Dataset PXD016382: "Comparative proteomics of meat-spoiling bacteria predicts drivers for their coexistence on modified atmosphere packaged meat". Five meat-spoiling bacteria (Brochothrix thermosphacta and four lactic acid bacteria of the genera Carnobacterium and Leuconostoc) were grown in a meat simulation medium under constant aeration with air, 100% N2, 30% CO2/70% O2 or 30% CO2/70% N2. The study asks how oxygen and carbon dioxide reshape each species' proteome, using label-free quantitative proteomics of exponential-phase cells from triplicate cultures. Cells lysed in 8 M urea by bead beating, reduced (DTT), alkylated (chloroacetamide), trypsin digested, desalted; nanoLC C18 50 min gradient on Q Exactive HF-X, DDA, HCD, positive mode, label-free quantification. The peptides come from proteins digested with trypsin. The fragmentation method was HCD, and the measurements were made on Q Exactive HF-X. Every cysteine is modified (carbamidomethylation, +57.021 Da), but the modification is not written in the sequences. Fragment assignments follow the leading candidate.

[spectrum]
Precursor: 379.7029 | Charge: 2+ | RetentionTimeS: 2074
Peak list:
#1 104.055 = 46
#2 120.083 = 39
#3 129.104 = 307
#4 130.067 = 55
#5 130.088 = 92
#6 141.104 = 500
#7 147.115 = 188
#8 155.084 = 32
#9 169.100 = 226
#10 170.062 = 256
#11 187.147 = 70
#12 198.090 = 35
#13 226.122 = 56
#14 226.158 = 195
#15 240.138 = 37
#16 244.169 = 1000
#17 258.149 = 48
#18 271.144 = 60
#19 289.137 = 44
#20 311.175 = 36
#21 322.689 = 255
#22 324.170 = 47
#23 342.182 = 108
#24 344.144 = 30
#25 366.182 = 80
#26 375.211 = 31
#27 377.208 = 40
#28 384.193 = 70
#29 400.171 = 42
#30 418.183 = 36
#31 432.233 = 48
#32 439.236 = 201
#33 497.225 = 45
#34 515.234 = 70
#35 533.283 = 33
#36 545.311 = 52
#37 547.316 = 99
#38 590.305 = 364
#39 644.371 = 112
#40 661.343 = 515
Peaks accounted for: 244.169 -> y2+ | 661.343 -> y7+ | 141.104 -> a2+ | 590.305 -> y6+ | 129.104 -> y1-H2O+ | 169.100 -> b2+ | 226.158 -> y2-H2O+ | 147.115 -> y1+ | 130.088 -> y1-NH3+ | 366.182 -> b5-H2O+ | 515.234 -> b6+ | 384.193 -> b5+ | 226.122 -> b3+ | 432.233 -> y4+ | 104.055 -> imm M | 497.225 -> b6-H2O+ | 533.283 -> y5+ | 375.211 -> y3+
Assignment: PAGTGMPK, probability 99%
Mass error: +15.8 ppm
Share of listed intensity explained: 69%
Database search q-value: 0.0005
Taxon: Brochothrix thermosphacta
Precursor neutral mass: 757.391 Da